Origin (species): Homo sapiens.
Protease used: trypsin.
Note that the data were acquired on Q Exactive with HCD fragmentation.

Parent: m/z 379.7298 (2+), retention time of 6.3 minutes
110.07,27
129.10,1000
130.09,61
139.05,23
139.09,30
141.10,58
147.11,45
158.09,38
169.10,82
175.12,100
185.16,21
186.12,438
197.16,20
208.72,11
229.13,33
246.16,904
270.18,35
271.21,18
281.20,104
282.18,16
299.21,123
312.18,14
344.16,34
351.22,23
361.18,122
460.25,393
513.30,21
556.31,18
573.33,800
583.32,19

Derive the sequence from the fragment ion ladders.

Precursor m/z = 379.7298, charge = 2+, neutral mass = 757.445 Da.

y series, read from the C-terminus, beginning at water plus a proton (19.018):
y1 175.12: +156.10 = R
y2 246.16: +71.04 = A
y3 361.18: +115.02 = D
y4 460.25: +99.07 = V
y5 573.33: +113.08 = L/I
From the end of the y ladder to the whole peptide (MH+): 185.12 = possibly G + K

We read the b series from the N-terminus, starting from a proton (1.007):
b2 186.12: +185.11 = possibly G + K
b3 299.21: +113.09 = L/I
b5 513.30: +214.09 = possibly D + V
Remaining mass between the last b ion and MH+ - H2O: 227.14 = possibly A + R, or L/I + N, or Q + V

Reading, N- to C-terminus: [185.11]LVDAR (unresolved stretches are given as masses). I and L are not distinguished.

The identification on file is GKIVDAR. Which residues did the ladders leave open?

185.11 Da is GK, whose residues add up to 185.116.
Whole peptide: calculated 757.445 Da, measured 757.445.

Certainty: very strong
Labelled peaks:
* 246.16 = y2
* 573.33 = y5
* 186.12 = b2
* 460.25 = y4
* 299.21 = b3
* 361.18 = y3
* 281.20 = b3-H2O
* 175.12 = y1
* 169.10 = b2-NH3
* 158.09 = y1-NH3
* 344.16 = y3-NH3
* 229.13 = y2-NH3
* 351.22 = y6++
* 513.30 = b5
* 271.21 = a3
* 556.31 = y5-NH3
* 282.18 = b3-NH3